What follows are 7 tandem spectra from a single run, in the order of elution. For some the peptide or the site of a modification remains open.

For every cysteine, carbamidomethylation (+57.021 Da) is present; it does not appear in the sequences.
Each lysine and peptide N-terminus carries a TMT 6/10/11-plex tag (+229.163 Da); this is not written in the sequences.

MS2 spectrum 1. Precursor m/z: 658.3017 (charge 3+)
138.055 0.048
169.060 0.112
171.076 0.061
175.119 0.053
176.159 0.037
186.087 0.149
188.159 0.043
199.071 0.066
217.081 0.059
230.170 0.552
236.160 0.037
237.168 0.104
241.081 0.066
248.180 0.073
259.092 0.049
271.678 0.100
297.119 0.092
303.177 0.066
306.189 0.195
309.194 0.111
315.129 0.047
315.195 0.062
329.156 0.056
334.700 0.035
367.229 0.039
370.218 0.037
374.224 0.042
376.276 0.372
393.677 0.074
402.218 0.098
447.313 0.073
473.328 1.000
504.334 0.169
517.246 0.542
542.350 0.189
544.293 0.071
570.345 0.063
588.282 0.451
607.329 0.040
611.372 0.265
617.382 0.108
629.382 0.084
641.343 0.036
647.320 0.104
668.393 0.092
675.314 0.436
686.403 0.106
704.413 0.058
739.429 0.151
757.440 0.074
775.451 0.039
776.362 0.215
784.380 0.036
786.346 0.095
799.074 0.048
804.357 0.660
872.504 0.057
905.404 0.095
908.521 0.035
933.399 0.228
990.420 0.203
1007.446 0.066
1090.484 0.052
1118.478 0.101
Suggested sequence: GDDASEEGQAGSS(ph)PK (0.98)
Cleavages seen: 11 of 14
Stretches of unproven order: G1-D2, G11-S13
Peak assignments:
internal-GQ: 186.087
internal-SE-H2O: 199.071
internal-SE: 217.081
cleaved tag: 230.170
y2 2+: 237.168
internal-EE-H2O: 241.081
internal-EE: 259.092
y3-H3PO4 2+: 271.678
internal-EGQ-H2O: 297.119
internal-EGQ: 315.129
y4-H3PO4 2+: 315.195
a2: 374.224
y1: 376.276
b2: 402.218
y2: 473.328
b3: 517.246
y3-H3PO4: 542.350
b4: 588.282
y4-H3PO4: 629.382
a5: 647.320
b5: 675.314
y5-H3PO4: 686.403
y6-H3PO4: 757.440
a6: 776.362
y5: 784.380
y13 2+: 786.346
b6: 804.357
a7: 905.404
b7: 933.399
b8: 990.420
a9: 1090.484
b9: 1118.478

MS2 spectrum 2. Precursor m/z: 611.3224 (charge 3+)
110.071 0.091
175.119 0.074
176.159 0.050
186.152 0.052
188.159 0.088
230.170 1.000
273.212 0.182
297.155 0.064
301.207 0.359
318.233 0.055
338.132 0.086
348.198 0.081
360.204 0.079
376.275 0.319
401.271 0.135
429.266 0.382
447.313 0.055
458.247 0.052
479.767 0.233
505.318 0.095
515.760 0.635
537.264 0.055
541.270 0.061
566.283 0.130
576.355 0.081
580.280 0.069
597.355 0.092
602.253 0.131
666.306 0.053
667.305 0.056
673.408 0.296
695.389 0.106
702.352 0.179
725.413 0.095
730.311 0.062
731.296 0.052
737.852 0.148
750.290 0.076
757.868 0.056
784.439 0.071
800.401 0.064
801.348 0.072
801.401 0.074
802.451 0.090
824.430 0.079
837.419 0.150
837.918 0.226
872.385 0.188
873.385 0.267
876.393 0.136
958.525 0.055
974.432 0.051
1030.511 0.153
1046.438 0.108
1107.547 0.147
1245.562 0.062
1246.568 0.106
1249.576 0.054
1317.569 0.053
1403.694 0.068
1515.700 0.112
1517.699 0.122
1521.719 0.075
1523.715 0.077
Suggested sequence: AQPAQPADEPAEK, carrying a sodium ion in place of a proton (+21.982 Da) at an undetermined site (0.90)
Protein: Proteasome subunit alpha type (PSMA1, A0A8D1HZD4)
Taxon: Sus scrofa
Peak assignments:
cleaved tag: 230.170
a1: 273.212
internal-QPA: 297.155
b1: 301.207
y1: 376.275
a2: 401.271
b2: 429.266
y2: 505.318
y3: 576.355
b4: 597.355
internal-PAQPAD(na): 602.253
y4: 673.408
y11 2+: 702.352
b5: 725.413
y12-NH3 2+: 757.868
y5-H2O: 784.439
y5: 802.451
b8: 1030.511
y8: 1107.547
y11: 1403.694

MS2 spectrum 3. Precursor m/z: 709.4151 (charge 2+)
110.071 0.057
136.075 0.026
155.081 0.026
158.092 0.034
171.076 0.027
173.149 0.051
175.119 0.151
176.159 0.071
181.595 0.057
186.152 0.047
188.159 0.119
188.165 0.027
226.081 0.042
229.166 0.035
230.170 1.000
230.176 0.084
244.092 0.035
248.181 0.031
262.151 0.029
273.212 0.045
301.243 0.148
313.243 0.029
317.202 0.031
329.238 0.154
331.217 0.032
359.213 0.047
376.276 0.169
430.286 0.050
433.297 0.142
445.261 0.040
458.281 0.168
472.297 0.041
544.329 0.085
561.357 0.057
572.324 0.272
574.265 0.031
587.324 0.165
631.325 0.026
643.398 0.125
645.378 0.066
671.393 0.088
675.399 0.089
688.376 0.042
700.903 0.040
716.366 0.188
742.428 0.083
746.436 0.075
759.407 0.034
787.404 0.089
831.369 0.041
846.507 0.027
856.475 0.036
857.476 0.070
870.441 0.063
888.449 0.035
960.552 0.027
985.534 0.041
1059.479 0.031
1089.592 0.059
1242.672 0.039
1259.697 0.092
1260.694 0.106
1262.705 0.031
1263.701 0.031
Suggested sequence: VENVANQGK isolated at M+1 (0.99)
Cleavages seen: 8 of 8
Protein: Ribosome-binding protein 1 (RRBP1, A0A0B8RVJ1)
Taxon: Sus scrofa
Stretches of unproven order: none
Peak assignments:
cleaved tag: 230.170
a1: 301.243
b1: 329.238
y1: 376.276
a2: 430.286
y2: 433.297
b2: 458.281
a3: 544.329
y3: 561.357
b3: 572.324
a4: 643.398
b4: 671.393
y4: 675.399
b5: 742.428
y5: 746.436
b6: 856.475
b6 13C: 857.476

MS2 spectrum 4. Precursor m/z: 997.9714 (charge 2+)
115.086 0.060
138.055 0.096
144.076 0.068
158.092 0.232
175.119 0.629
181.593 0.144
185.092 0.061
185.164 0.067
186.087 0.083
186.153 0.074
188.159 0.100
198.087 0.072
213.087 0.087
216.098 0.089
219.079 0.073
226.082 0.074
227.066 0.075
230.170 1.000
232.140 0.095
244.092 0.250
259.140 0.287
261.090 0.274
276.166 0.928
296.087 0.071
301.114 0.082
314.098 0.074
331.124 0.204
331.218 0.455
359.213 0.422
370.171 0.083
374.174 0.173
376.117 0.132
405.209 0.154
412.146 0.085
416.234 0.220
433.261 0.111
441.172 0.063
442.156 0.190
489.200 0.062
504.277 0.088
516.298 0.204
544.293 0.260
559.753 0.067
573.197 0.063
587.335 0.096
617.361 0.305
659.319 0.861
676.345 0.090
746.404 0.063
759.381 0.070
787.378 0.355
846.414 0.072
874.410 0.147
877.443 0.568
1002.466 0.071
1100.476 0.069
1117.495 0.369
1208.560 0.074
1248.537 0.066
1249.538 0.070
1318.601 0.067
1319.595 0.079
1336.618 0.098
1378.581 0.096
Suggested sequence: EGQDQSQDMELVETR isolated at M+1 (0.99)
Cleavages seen: 14 of 14
Protein: MHC class I antigen (SLA-2, A0A7R8RIF5)
Taxon: Sus scrofa
Stretches of unproven order: none
Peak assignments:
y1-NH3: 158.092
y1: 175.119
internal-GQ: 186.087
internal-QS-H2O: 198.087
internal-QS: 216.098
cleaved tag: 230.170
internal-QD: 244.092
y2-NH3: 259.140
internal-ME: 261.090
y2: 276.166
internal-GQD: 301.114
internal-DQS: 331.124
a1: 331.218
b1: 359.213
internal-MEL: 374.174
internal-DME: 376.117
y3: 405.209
b2: 416.234
internal-DMEL: 489.200
y4: 504.277
a3: 516.298
b3: 544.293
y5: 617.361
b4: 659.319
y6: 746.404
a5: 759.381
b5: 787.378
a6: 846.414
b6: 874.410
y7: 877.443
b7: 1002.466
b8-NH3: 1100.476
b8: 1117.495
b9: 1248.537
b9 13C: 1249.538
y11-NH3: 1318.601
y11-NH3 13C: 1319.595

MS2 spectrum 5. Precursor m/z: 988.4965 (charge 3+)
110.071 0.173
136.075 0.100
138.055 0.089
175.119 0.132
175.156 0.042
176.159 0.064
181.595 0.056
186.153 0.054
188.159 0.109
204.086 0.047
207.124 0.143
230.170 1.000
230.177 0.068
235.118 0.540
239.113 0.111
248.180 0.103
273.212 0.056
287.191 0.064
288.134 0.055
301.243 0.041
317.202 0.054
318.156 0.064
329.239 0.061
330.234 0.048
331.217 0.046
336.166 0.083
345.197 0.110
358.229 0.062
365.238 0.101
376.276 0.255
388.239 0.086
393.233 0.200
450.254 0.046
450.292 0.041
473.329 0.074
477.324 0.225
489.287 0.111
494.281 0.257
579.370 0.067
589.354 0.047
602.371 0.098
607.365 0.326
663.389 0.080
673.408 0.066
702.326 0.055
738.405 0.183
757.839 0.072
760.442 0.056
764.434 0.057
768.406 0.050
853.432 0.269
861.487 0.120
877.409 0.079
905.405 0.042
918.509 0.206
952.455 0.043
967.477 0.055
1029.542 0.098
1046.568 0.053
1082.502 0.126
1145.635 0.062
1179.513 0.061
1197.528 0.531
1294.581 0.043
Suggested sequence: YTLMDNDDPHTWVVQGPTGETK isolated at M+1 (0.99)
Cleavages seen: 17 of 21
Stretches of unproven order: H10-V13, G19-E20
Peak assignments:
immonium H: 110.071
immonium Y: 136.075
internal-PH-CO: 207.124
cleaved tag: 230.170
internal-PH: 235.118
internal-HT: 239.113
internal-TW: 288.134
internal-PHT-H2O: 318.156
internal-PHT: 336.166
a1: 365.238
y1: 376.276
b1: 393.233
y2: 477.324
b2: 494.281
a3: 579.370
b3-H2O: 589.354
b3: 607.365
y4: 663.389
b4: 738.405
b11-H2O 2+: 757.839
y5: 764.434
b5: 853.432
y6: 861.487
y7: 918.509
b6: 967.477
y8-NH3: 1029.542
y8: 1046.568
b7: 1082.502
y9: 1145.635
b8-H2O: 1179.513
b8: 1197.528
b9: 1294.581

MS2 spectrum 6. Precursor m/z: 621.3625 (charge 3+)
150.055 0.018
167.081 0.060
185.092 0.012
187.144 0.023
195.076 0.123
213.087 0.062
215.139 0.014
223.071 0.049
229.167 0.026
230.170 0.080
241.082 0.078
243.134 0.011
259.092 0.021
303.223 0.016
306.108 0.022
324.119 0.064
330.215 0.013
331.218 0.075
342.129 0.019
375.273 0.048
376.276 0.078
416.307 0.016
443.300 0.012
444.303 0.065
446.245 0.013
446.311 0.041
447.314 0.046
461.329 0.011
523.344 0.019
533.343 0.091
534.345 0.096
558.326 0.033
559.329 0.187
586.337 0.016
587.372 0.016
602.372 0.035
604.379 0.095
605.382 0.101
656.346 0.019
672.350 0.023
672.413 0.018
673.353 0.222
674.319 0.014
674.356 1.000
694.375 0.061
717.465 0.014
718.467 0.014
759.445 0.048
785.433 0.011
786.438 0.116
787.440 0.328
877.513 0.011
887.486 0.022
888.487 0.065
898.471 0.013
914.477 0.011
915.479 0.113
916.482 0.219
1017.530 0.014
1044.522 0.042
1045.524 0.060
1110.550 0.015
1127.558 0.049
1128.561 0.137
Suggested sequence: DTLLQSPPAWFK isolated at M+1 (0.65); TSSWPWARITAK (0.05)
Peak assignments, assuming the first:
cleaved tag: 230.170
y1: 376.276
b2: 446.245
y2: 523.344
b3: 559.329
b4: 672.413
y5: 877.513

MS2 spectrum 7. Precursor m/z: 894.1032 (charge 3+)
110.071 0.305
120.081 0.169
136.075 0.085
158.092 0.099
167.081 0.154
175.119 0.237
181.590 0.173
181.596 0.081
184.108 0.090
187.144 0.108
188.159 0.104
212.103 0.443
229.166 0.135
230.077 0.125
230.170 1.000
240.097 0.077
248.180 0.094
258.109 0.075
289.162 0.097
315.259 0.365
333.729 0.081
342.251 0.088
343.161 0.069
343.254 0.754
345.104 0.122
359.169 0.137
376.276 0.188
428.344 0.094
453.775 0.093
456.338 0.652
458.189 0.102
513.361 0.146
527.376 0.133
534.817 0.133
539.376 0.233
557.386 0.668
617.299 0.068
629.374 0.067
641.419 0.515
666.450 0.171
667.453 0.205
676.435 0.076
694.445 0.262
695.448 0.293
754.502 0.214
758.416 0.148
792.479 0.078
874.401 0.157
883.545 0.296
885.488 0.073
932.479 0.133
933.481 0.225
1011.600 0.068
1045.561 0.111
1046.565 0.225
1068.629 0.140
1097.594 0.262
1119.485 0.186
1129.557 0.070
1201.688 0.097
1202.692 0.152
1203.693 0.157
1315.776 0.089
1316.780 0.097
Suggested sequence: ILANLEQGLAEDGGMSSM(ox)AQENR isolated at M+1 (0.55); ILANLEQGLAEDGGM(ox)SSMAQENR isolated at M+1 (0.45)
Peak assignments, assuming the first:
y1-NH3: 158.092
y1: 175.119
internal-DGG: 230.077
cleaved tag: 230.170
y2: 289.162
a1: 315.259
b1: 343.254
a2: 428.344
b2: 456.338
b3: 527.376
y5: 617.299
b4: 641.419
b5: 754.502
y8-CH4SO: 874.401
b6: 883.545
b7: 1011.600
b8: 1068.629
y11-CH4SO: 1119.485

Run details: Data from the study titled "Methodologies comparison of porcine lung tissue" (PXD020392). The biological source of the sample is Sus scrofa domesticus. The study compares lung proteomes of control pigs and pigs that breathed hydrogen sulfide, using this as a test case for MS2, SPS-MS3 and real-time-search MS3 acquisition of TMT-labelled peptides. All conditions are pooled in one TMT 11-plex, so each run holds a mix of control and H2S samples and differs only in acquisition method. Digested with trypsin. Peptides were fragmented with HCD and the spectra were recorded on Orbitrap Fusion Lumos.